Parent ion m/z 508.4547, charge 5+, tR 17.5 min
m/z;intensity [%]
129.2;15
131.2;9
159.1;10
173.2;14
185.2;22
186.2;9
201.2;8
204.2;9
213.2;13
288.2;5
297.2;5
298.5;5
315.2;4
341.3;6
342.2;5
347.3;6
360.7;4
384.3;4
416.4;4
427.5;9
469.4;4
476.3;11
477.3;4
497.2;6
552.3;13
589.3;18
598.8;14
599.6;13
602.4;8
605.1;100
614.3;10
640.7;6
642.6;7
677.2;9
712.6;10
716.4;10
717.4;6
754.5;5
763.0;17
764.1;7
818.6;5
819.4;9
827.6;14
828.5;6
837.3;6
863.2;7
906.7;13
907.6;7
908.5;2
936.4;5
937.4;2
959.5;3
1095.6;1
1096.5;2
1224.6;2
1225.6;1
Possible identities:
1) LVEGQSISAETAKELEHNSSSHGK	very strong, 99%
Modifications: none | Formula: C105H172N32O41 | Monoisotopic mass: 2537.2358 Da | Precursor mass error: +0.5 ppm | Share of listed intensity explained: 59% | Bond coverage: 15 of 23 | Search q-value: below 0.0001 | Source protein: Retroelement silencing factor 1 (Resf1, Q5DTW7) | Location: 1281-1304 | Observed mass: 2537.237 Da | Order taken from the database: L1-V2, E3-S6, L15-E16, G23-K24
Fragment ions:
y17+++: 605.1
a2: 185.2
y14++: 763.0
y1-H2O: 129.2
y15++: 827.6
y15+++: 552.3
b2: 213.2
y17++: 906.7
y7: 716.4
y13++: 712.6
b6: 614.3
y2: 204.2
y12++: 677.2
y8++: 427.5
y6: 602.4
y18+++: 642.6
y16++: 863.2
y3: 341.3
y7 iso1: 717.4
y5-H2O: 497.2
y15-H2O++: 818.6
y11: 1224.6
y11 iso1: 1225.6
y10: 1095.6

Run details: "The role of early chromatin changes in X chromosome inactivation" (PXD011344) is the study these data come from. Sample origin: Mus musculus. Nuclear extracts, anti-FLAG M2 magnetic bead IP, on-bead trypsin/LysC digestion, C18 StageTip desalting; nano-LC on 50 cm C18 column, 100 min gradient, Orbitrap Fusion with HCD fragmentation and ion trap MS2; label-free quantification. Recorded for this sample: strain: TX1072 female embryonic stem cell line or derived clone; material: embryonic stem cell nuclear extract; extract: anti-FLAG immunoprecipitation, on-bead digest. Proteins were cut into peptides with trypsin. The instrument in this experiment was Orbitrap Fusion; ions were fragmented by HCD. Fragment masses are of low resolution, good to about 0.5 m/z.